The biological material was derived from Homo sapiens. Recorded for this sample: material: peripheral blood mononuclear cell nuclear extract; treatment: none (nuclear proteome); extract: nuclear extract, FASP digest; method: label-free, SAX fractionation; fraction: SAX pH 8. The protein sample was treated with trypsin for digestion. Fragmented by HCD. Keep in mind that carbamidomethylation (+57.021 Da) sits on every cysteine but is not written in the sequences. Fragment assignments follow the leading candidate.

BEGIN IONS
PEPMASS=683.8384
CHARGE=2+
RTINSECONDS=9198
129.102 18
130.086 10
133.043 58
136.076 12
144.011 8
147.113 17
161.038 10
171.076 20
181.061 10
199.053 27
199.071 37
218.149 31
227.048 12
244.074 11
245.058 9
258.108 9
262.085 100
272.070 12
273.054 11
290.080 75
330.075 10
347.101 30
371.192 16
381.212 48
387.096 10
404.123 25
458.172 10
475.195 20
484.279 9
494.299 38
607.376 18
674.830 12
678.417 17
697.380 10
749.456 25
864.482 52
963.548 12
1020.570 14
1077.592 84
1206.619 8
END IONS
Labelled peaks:
- y1, 147.113
- y2, 218.149
- y3, 381.212
- y4, 494.299
- y5, 607.376
- y6, 678.417
- y7, 749.456
- y8, 864.482
- y9, 963.548
- y10, 1020.570
- y11, 1077.592
- b2, 290.080
- b3, 347.101
- b4, 404.123
- y1-H2O, 129.102
- y1-NH3, 130.086
- b2-H2O, 272.070
- a1, 133.043
- a2, 262.085
- precursor-H2O^2, 674.830
- internal DAA, 258.108
- internal DAAL, 371.192
- imm. Y, 136.076
Assignment: CEGGVDAALLYAK
How sure: near certain
Modified residues: only the fixed ones
Mass error: +1.8 ppm
Explained intensity: 76%
From protein: Rho GTPase-activating protein 45 (ARHGAP45, Q92619)
Protein's organism: Homo sapiens
Measured neutral mass: 1365.662 Da